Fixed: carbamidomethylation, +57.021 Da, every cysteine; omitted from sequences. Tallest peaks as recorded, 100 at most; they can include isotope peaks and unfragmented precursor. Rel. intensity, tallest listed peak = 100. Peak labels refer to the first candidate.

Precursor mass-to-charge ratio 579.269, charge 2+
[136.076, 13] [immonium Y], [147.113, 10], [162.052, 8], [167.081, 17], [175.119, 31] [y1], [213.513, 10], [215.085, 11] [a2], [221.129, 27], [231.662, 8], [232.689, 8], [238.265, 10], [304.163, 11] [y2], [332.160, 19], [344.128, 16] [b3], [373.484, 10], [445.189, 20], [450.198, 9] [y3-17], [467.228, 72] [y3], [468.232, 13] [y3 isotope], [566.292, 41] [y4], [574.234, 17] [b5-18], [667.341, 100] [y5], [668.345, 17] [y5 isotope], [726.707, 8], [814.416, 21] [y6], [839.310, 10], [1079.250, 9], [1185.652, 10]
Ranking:
  (-17.03)-QMTFTVYER, very high, 99%
Modified residues: cyclisation to pyroglutamate on the N-terminus
Intensity explained: 67%
Source protein: Vitellogenin (RvY_01073-1, A0A1D1UL42)
Precursor neutral mass: 1156.523 Da

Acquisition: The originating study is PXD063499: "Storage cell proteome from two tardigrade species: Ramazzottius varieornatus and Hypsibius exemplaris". The study's record names Ramazzottius varieornatus and Hypsibius exemplaris. For digestion, trypsin was used. Acquired on Orbitrap Exploris 480 with HCD.